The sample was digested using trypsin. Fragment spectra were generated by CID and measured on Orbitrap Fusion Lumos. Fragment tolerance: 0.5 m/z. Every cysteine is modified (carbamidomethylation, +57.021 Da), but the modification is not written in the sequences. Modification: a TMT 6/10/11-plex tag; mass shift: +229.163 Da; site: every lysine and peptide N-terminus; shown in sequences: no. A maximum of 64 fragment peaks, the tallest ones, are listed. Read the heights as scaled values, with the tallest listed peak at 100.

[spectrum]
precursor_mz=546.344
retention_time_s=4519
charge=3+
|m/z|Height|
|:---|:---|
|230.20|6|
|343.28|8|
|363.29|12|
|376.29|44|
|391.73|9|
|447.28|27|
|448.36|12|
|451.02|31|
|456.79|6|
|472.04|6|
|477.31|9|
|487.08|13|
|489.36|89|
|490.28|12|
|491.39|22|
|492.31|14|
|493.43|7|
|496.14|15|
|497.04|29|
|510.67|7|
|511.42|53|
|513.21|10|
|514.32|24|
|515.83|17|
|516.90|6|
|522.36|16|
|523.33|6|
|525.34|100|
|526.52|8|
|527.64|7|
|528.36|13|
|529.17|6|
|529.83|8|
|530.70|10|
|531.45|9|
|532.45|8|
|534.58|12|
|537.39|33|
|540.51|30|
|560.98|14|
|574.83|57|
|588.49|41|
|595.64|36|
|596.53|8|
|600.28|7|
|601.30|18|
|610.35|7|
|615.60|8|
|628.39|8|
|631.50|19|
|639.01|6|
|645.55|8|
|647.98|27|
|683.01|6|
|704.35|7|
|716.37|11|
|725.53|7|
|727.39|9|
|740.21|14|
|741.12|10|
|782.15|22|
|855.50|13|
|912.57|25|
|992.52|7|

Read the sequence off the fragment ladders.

Precursor: m/z 546.344; charge: 3+; neutral mass: 1636.010 Da.

Reading the y ions from the C-terminus, with water plus a proton (19.018) as the start:
y1 376.29: +357.27 = K(+229.16)
y2 489.36: +113.07 = L/I
y3 588.49: +99.13 = V
y4 725.53: +137.04 = H
Last y ion to whole peptide (MH+): 911.49 = unidentified residues

From the N-terminus, the b series, with one proton (1.007) as its origin:
b1 343.28: +342.27 = L/I with the terminal +229.16
b? 628.39: +285.11 = a gap that fits E + R, or V + W (order open)
b? 727.39: +99.00 = V
b? 855.50: +128.11 = Q
b? 912.57: +57.07 = G

That gives L[gap 285.11]VQGHVLK; these steps do not settle the rest. Each L may be isoleucine.

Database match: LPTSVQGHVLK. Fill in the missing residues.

PTS accounts for the 285.11 gap (calc. 285.132).
The peptide's calculated mass is 1636.008 Da.

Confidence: 0.99
Annotated peaks:
343.28 → b1+
363.29 → y4++
376.29 → y1+
391.73 → y5++
456.79 → b7++
489.36 → y2+
490.28 → y2+ isotope
525.34 → b8++
540.51 → p-H2O+++
574.83 → b9++
588.49 → y3+
610.35 → b4-H2O+
628.39 → b4+
631.50 → b10++
639.01 → y10-H2O++
647.98 → y10++
725.53 → y4+
727.39 → b5+
855.50 → b6+
912.57 → b7+